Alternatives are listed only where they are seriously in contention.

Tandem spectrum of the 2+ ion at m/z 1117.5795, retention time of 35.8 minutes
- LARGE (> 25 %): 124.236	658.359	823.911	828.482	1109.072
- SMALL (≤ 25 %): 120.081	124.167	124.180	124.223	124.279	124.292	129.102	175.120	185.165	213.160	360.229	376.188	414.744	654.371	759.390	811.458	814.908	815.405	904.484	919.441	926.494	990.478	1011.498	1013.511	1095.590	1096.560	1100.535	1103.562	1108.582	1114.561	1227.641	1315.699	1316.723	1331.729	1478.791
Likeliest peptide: VIFLDESDALTSDAQNALRR - 90%
Backbone bonds with an ion: 9 of 19
Neutral mass: 2233.144 Da
Identified fragments: 120.08 -> imm F | 175.12 -> y1 | 185.17 -> a2 | 213.16 -> b2 | 360.23 -> b3 | 376.19 -> FLD internal | 658.36 -> y12++ | 759.39 -> y14++ | 811.46 -> y7-NH3 | 814.91 -> y15-H2O++ | 815.41 -> y15-H2O++ isotope | 823.91 -> y15++ | 828.48 -> y7 | 919.44 -> b8 | 990.48 -> b9 | 1011.50 -> y18++ | 1013.51 -> y9-NH3 | 1103.56 -> b10 | 1109.07 -> precursor-NH3++ | 1114.56 -> y10-NH3 | 1227.64 -> y11-NH3 | 1315.70 -> y12

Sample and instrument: Species in the dataset: Nitratidesulfovibrio vulgaris str. Hildenborough and Methanococcus maripaludis S2. Sample conditions: treatment: monoculture; material: whole cells; medium: CCMA medium, anaerobic, 37 °C; time: stationary phase. Protease used: trypsin. Measured on Orbitrap Exploris 480 (HCD).